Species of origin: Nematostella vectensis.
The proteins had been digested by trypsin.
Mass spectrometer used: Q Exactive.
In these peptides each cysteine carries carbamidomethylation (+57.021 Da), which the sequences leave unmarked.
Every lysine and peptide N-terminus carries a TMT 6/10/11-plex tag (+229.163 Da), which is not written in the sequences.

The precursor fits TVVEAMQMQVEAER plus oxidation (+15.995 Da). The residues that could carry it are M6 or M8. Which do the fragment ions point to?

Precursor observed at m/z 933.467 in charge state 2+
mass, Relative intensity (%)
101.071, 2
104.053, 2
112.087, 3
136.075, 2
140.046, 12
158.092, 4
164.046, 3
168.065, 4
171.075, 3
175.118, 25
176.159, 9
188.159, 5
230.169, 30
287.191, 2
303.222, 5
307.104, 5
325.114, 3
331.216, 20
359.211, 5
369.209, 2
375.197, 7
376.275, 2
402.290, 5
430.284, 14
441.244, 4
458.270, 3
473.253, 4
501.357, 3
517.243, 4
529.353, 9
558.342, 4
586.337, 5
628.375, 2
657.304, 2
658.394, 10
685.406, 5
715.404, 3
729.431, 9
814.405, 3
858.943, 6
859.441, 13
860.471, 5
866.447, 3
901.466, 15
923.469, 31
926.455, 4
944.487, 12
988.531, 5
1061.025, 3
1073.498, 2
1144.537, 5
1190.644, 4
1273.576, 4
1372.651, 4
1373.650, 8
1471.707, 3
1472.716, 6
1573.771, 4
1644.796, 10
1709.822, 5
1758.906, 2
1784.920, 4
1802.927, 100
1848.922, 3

The site turns out to be M8: TVVEAMQM(+15.99)QVEAER. With the modification on M8 there is a fit to b6 at 860.471 and b7 at 988.531; with it on M6 there is not.

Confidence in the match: 0.99
Matched peaks: immonium Q 101.07, immonium M 104.05, immonium R-17 112.09, y1-17 158.09, y1 175.12, cleaved tag 230.17, a1 303.22, b1 331.22, y3 375.20, a2 402.29, b2 430.28, a3 501.36, b3 529.35, b4 658.39, b5 729.43, y7-64 814.41, b6 860.47, precursor-64^2+ 901.47, b7 988.53, y9-64 1073.50, y10-64 1144.54, y11-64 1273.58, y12-64 1372.65, y13-64 1471.71